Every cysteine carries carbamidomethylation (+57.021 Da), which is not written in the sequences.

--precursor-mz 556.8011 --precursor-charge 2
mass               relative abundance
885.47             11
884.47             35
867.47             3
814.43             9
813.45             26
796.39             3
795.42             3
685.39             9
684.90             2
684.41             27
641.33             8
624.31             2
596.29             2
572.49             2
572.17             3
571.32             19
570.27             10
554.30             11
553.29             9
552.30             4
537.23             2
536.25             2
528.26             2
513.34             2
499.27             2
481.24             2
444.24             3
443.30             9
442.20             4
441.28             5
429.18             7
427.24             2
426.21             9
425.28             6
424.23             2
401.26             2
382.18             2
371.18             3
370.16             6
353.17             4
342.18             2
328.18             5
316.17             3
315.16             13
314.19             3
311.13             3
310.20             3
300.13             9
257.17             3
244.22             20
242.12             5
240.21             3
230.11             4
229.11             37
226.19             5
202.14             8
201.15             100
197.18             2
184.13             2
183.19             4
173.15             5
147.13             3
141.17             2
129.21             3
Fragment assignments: 147.13 (y1), 244.22 (y2), 315.16 (y3), 443.30 (y4), 571.32 (y5), 684.41 (y6), 813.45 (y7), 884.47 (y8), 229.11 (b2), 300.13 (b3), 429.18 (b4), 226.19 (y2-18), 425.28 (y4-18), 426.21 (y4-17), 553.29 (y5-18), 554.30 (y5-17), 795.42 (y7-18), 867.47 (y8-17), 201.15 (a2), 427.24 (y4-17 iso1), 444.24 (y4 iso1), 572.17 (y5 iso1), 814.43 (y7 iso1), 885.47 (y8 iso1)
Top candidate: DLAEIQQAPK
Match confidence: 99%
Also possible: none close
Modified residues: none; Theoretical neutral mass: 1111.5873 Da; Mass error: +0.3 ppm; Explained intensity: 73%; Bond coverage: 8 of 9; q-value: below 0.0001; Stretches of unproven order: D1-L2

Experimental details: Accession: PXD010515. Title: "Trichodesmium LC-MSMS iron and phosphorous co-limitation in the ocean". Biological source: Trichodesmium erythraeum IMS101. Recorded for this sample: strain: IMS101. Digested with trypsin. Spectrometer: Orbitrap Fusion. MS2 resolution: low (0.5 m/z tolerance).